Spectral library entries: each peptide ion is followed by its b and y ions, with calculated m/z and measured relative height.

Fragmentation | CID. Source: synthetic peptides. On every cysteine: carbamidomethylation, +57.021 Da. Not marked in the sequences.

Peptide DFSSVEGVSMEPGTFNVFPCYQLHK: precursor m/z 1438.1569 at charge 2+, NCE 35
525.314: 200 y4
665.278: 100 b6
688.378: 400 y5
722.299: 200 b7
821.368: 600 b8
848.408: 300 y6
854.419: 700 y14^2
908.400: 200 b9
945.461: 6801 y7
1027.977: 300 y17^2
1039.440: 200 b10
1077.511: 100 y18^2
1092.530: 3899 y8
1106.022: 1200 y19^2
1168.483: 800 b11
1170.543: 600 y20^2
1191.598: 800 y9
1220.077: 300 y21^2
1263.593: 300 y22^2
1305.641: 1500 y10
1307.109: 1400 y23^2
1380.643: 1200 y24^2
1452.709: 600 y11
1553.757: 500 y12
1570.673: 200 b15
1610.778: 500 y13
1707.831: 9999 y14
1783.784: 500 b17
1836.874: 1300 y15
1930.853: 700 b18
1967.914: 700 y16

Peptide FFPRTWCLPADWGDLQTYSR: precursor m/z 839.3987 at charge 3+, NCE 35
262.151: 500 y2
295.144: 400 b2
418.216: 100 b6^2
425.214: 1200 y3
441.719: 200 y7^2
470.230: 400 y8^2
498.231: 400 b7^2
526.262: 2300 y4
548.298: 300 b4
554.773: 1700 b8^2
563.270: 1000 y9^2
603.300: 500 b9^2
620.783: 400 y10^2
638.818: 700 b10^2
649.346: 400 b5
654.321: 2400 y5
656.302: 300 y11^2
696.332: 3100 b11^2
704.828: 9999 y12^2
761.370: 1600 y13^2
767.405: 2099 y6
789.372: 5497 b12^2
817.882: 1800 b13^2
875.396: 1800 b14^2
882.432: 2099 y7
931.938: 2900 b15^2
934.425: 300 y15^2
939.453: 6601 y8
984.949: 300 y16^2
995.456: 2199 b7
1046.491: 1400 b17^2
1063.000: 300 y17^2
1108.540: 5497 b8
1111.526: 6000 y18^2
1125.532: 2199 y9
1128.023: 1200 b18^2
1171.539: 600 b19^2
1185.060: 100 y19^2
1205.592: 100 b9
1240.559: 1600 y10
1276.630: 600 b10
1311.596: 600 y11
1391.656: 1100 b11
1408.649: 2300 y12

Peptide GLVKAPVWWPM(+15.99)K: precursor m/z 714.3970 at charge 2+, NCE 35
270.181: 588 b3
294.148: 294 y2
391.201: 3235 y3
398.276: 735 b4
469.313: 3676 b5
480.244: 147 y7^2
515.763: 147 y8^2
566.366: 294 b6
567.827: 294 b10^2
577.280: 1471 y4
579.810: 3088 y9^2
629.344: 1617 y10^2
641.344: 1911 b11^2
665.434: 1030 b7
685.886: 1765 y11^2
763.360: 1030 y5
851.514: 1617 b8
862.428: 294 y6
959.481: 9999 y7
1030.518: 6030 y8
1037.593: 4558 b9
1134.646: 147 b10
1158.613: 882 y9
1281.681: 441 b11

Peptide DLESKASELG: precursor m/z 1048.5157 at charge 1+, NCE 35
358.161: 400 b3
445.193: 800 b4
573.288: 1000 b5
604.330: 600 y6
644.325: 2800 b6
691.362: 2300 y7
731.357: 1600 b7
820.405: 500 y8
860.400: 5800 b8
933.489: 1800 y9
973.484: 9999 b9

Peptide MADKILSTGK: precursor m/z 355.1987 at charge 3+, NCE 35
147.113: 200 y1
196.611: 100 y4^2
203.085: 500 b2
204.134: 100 y2
253.153: 300 y5^2
305.182: 200 y3
309.695: 400 y6^2
336.691: 1600 b6^2
373.742: 500 y7^2
392.214: 1500 y4
431.256: 2800 y8^2
446.207: 300 b4
459.242: 300 b9^2
466.774: 9999 y9^2
505.298: 600 y5
559.291: 200 b5
618.382: 200 y6

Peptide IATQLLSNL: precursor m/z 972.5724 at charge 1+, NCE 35
414.235: 1632 b4
446.261: 204 y4
527.319: 5610 b5
559.345: 1224 y5
640.403: 8061 b6
687.404: 816 y6
727.435: 1938 b7
788.451: 3571 y7
841.478: 9999 b8
859.488: 1327 y8

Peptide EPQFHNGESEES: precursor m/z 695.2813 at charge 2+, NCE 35
235.092: 2759 y2
364.135: 1379 y3
451.167: 4826 y4
578.239: 1723 b10^2
580.210: 1034 y5
582.234: 1723 y10^2
630.760: 1379 y11^2
637.231: 1034 y6
639.289: 1379 b5
642.760: 9999 b11^2
751.274: 1723 y7
888.333: 2759 y8
939.396: 1723 b8
1026.427: 345 b9
1035.401: 2413 y9
1155.470: 1034 b10

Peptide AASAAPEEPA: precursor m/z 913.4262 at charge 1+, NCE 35
372.188: 200 b5
542.246: 6601 y5
598.283: 300 b7
613.283: 1000 y6
684.320: 400 y7
727.326: 9999 b8
771.352: 400 y8
824.378: 500 b9
842.389: 400 y9

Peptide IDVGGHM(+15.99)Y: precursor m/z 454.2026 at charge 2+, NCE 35
182.081: 800 y1
229.118: 4799 b2
328.187: 1600 b3
329.117: 500 y2
340.147: 2300 y6^2
363.666: 400 b7^2
385.208: 400 b4
397.661: 2199 y7^2
442.230: 100 b5
466.175: 300 y3
523.197: 1200 y4
579.289: 300 b6
580.218: 7299 y5
679.287: 9999 y6
726.324: 800 b7
794.314: 1899 y7

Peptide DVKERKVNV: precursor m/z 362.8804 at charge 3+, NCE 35
118.086: 445 y1
215.103: 667 b2
308.200: 445 y5^2
314.674: 445 b5^2
372.722: 445 y6^2
428.256: 2222 b7^2
436.769: 9999 y7^2
485.277: 5333 b8^2
486.303: 1778 y8^2

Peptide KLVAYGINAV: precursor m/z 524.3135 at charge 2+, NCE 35
189.123: 500 y2
242.186: 300 b2
303.166: 1600 y3
341.255: 2500 b3
412.292: 2900 b4
416.250: 400 y4
430.255: 1400 b8^2
465.774: 9999 b9^2
473.272: 2400 y5
575.355: 7201 b5
632.377: 500 b6
636.335: 1999 y6
707.372: 2600 y7
745.461: 4799 b7
806.441: 400 y8
859.504: 2800 b8
930.541: 3501 b9

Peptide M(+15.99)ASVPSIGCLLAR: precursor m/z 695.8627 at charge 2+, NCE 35
219.080: 2300 b2
246.156: 100 y2
306.112: 300 b3
359.240: 500 y3
401.734: 200 y7^2
405.180: 600 b4
445.250: 100 y8^2
472.324: 200 y4
493.776: 300 y9^2
502.233: 200 b5
543.310: 700 y10^2
586.826: 400 y11^2
589.265: 300 b6
622.345: 300 y12^2
632.355: 500 y5
689.376: 1000 y6
702.349: 300 b7
802.460: 500 y7
889.492: 300 y8
919.401: 200 b9
986.545: 9999 y9
1032.485: 1400 b10
1085.614: 800 y10
1145.569: 3200 b11
1172.646: 500 y11
1216.606: 200 b12
1243.683: 200 y12

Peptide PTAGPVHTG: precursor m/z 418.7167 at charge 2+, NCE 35
177.087: 700 y2
199.108: 3601 b2
207.111: 200 y4^2
255.637: 300 y5^2
270.145: 700 b3
284.148: 200 y6^2
314.146: 1300 y3
319.666: 100 y7^2
327.166: 400 b4
330.677: 4699 b7^2
370.190: 400 y8^2
381.201: 5497 b8^2
413.214: 3999 y4
424.219: 200 b5
510.267: 1300 y5
523.287: 1300 b6
567.289: 3200 y6
638.326: 9999 y7
660.346: 1800 b7
739.373: 2800 y8